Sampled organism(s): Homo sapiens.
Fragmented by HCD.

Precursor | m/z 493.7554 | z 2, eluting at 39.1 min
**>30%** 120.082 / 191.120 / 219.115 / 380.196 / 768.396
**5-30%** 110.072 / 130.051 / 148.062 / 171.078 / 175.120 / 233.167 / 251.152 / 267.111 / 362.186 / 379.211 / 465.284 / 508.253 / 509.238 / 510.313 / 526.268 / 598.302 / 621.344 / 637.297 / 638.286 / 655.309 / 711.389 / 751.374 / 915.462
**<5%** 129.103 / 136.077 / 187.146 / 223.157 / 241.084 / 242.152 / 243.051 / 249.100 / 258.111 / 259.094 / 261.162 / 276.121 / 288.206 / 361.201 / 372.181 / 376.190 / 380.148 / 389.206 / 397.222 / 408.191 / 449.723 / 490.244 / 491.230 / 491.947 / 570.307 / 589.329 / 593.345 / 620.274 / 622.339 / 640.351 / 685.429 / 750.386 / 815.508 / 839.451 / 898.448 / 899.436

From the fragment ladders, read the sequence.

For the precursor at m/z 493.7554 in charge state 2+, the neutral mass is 985.496 Da.

Here is the y series, read from the C-terminus and starting from water plus a proton (19.018):
y1 148.062: +129.044 = E
y2 276.121: +128.059 = Q
y3 389.206: +113.085 = L/I
y4 526.268: +137.062 = H
y5 655.309: +129.041 = E
y6 768.396: +113.087 = L/I
y7 915.462: +147.066 = F
MH+ minus the last y ion: 71.04 = A

We read the b series from the N-terminus, starting from a proton (1.007):
b2 219.115: +218.108 = a mass that would fit A + F
b ion 598.302: +379.187 = an unread stretch
b ion 711.389: +113.087 = L/I
b ion 839.451: +128.062 = Q
Gap between the last b ion and the whole peptide (MH+, less water): 129.04 = E

Sequence matched: AFLEHLQE (theoretical mass 985.487 Da). The steps do not tell L from I, so the letters chosen there are not shown by the ladders.

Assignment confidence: 99%
Annotation:
* 191.120 = a2
* 120.082 = imm(F)
* 768.396 = y6
* 380.196 = LEH internal
* 219.115 = b2
* 526.268 = y4
* 148.062 = y1
* 751.374 = y6-NH3
* 251.152 = HL internal
* 267.111 = EH internal
* 655.309 = y5
* 110.072 = imm(H)
* 711.389 = b6
* 233.167 = FL-CO internal
* 638.286 = y5-NH3
* 362.186 = LEH-H2O internal
* 130.051 = y1-H2O
* 509.238 = y4-NH3
* 598.302 = b5
* 637.297 = y5-H2O
* 508.253 = y4-H2O
* 379.211 = HLQ internal
* 915.462 = y7
* 249.100 = EH-H2O internal
* 750.386 = y6-H2O
* 259.094 = y2-NH3
* 242.152 = LQ internal
* 570.307 = a5
* 258.111 = y2-H2O
* 389.206 = y3
* 449.723 = y7-NH3++
* 223.157 = HL-CO internal
* 276.121 = y2
* 839.451 = b7
* 372.181 = y3-NH3
* 376.190 = y6-NH3++
* 898.448 = y7-NH3
* 261.162 = FL internal